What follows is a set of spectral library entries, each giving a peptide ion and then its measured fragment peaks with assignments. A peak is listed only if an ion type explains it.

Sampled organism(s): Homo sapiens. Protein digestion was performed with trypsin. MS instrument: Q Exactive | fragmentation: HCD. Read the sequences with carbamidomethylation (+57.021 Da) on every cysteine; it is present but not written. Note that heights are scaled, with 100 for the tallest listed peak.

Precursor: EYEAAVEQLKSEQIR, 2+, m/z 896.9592
102.055(9) (a1)
136.075(8) (Imm-Y)
175.119(19) (y1)
201.087(11) (int EA)
265.118(30) (a2)
272.124(8) (int EAA)
275.102(21) (b2-H2O)
293.113(23) (b2)
364.150(10) (int YEA)
371.192(8) (int EQL)
404.145(23) (b3-H2O)
416.261(11) (y3)
422.155(24) (b3)
475.181(26) (b4-H2O)
493.192(15) (b4)
536.234(9) (a5)
545.303(9) (y4)
546.219(18) (b5-H2O)
564.229(34) (b5)
565.811(9) (y9++)
615.346(15) (y10++)
632.335(52) (y5)
650.863(19) (y11++)
663.296(13) (b6)
686.382(28) (y12++)
750.902(15) (y13++)
760.429(51) (y6)
832.435(9) (y14++)
873.513(41) (y7)
887.951(33) (p-H2O++)
1001.571(47) (y8)
1112.603(7) (y9-H2O)
1113.594(10) (y9-NH3)
1130.614(100) (y9)
1229.683(61) (y10)
1300.720(43) (y11)
1371.757(27) (y12)
1500.803(11) (y13)
Reliability: secure

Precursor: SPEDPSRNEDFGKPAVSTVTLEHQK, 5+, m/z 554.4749
102.055(14) (Imm-E)
110.071(14) (Imm-H)
120.081(16) (Imm-F)
129.102(71) (y1-H2O)
141.102(12) (int PA-CO)
147.112(12) (y1)
157.097(45) (a2)
169.097(31) (int PA)
185.092(33) (b2)
186.124(20) (int GK)
258.145(12) (y2-NH3)
268.165(20) (int PAV)
275.171(14) (y2)
327.682(13) (y5++)
342.130(20) (int PED)
378.206(17) (y6++)
412.229(30) (y3)
429.161(27) (b4)
437.241(12) (y12+++)
523.261(12) (y4-H2O)
541.272(36) (y4)
564.232(10) (b10++)
654.356(46) (y5)
699.304(16) (int PSRNED)
737.395(11) (y6-H2O)
755.403(100) (y6)
854.471(15) (y7)
955.516(10) (y8)
1042.551(17) (y9)
Reliability: secure

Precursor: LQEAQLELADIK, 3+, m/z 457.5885
101.071(21) (Imm-Q)
102.055(54) (Imm-E)
129.102(51) (y1-H2O)
130.086(19) (y1-NH3)
147.113(44) (y1)
200.103(15) (int AQ)
215.139(21) (int LE-CO)
225.123(22) (b2-NH3)
242.150(67) (b2)
243.134(30) (int LE)
258.108(14) (int QE)
260.197(95) (y2)
300.155(47) (int LAD)
311.134(23) (int QEA-H2O)
329.145(34) (int QEA)
371.192(42) (b3)
375.223(26) (y3)
424.218(13) (b4-H2O)
429.198(17) (int ELAD)
442.229(51) (b4)
446.260(60) (y4)
553.259(15) (b5-NH3)
559.344(100) (y5)
570.288(35) (b5)
670.376(29) (y6-H2O)
683.371(12) (b6)
688.386(55) (y6)
801.470(21) (y7)
Reliability: secure

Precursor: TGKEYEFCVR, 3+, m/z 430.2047
102.055(22) (Imm-E)
120.081(91) (Imm-F)
133.043(10) (Imm-C(cam))
136.076(45) (Imm-Y)
175.119(43) (y1)
186.124(23) (int GK)
274.187(30) (y2)
297.156(11) (int GKE-H2O)
315.166(11) (int GKE)
398.203(16) (b4-H2O)
416.212(15) (b4)
417.189(8) (y3-NH3)
434.218(100) (y3)
579.277(16) (b5)
581.285(94) (y4)
692.317(22) (y5-H2O)
708.318(13) (b6)
710.327(19) (y5)
855.382(9) (b7)
873.390(24) (y6)
984.423(19) (y7-H2O)
1002.431(27) (y7)
Reliability: secure